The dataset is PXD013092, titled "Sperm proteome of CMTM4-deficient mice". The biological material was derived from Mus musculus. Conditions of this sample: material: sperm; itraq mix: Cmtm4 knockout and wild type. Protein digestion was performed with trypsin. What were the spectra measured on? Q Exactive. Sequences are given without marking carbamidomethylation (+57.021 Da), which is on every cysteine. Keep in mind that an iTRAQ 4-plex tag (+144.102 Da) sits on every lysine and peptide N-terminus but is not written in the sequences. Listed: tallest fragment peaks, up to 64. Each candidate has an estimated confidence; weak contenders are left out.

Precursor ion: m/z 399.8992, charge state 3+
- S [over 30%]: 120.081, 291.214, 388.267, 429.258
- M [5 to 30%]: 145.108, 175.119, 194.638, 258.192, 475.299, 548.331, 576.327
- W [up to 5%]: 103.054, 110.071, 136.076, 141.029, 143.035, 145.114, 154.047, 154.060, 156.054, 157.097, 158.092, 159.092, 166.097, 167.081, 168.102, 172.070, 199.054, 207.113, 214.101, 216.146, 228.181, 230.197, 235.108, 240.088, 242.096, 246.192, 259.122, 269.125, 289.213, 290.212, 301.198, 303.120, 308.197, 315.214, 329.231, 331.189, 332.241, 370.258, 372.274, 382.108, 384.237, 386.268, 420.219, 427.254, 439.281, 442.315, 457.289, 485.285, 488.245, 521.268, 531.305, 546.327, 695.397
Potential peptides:
1. LGNFFSPK | near certain, 99%
Modifications: only the fixed ones
Molecular formula: C52[13C]6H88N12[15N]2O13
Calculated monoisotopic mass: 1196.6797 Da
Error: -3.3 ppm
Explained intensity: 76%
Backbone bonds with an ion: 7 of 7
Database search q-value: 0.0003
Observed mass: 1196.676 Da
Identified fragments: y1 at 291.214, y2 at 388.267, y2^2+ at 194.638, y3 at 475.299, b1 at 258.192, b2 at 315.214, b3 at 429.258, b4 at 576.327, y2-H2O at 370.258, y3-H2O at 457.289, a1 at 230.197, a4 at 548.331, internal GN at 172.070, internal FS-CO at 207.113, internal FS at 235.108, immonium F at 120.081, tag ion at 145.108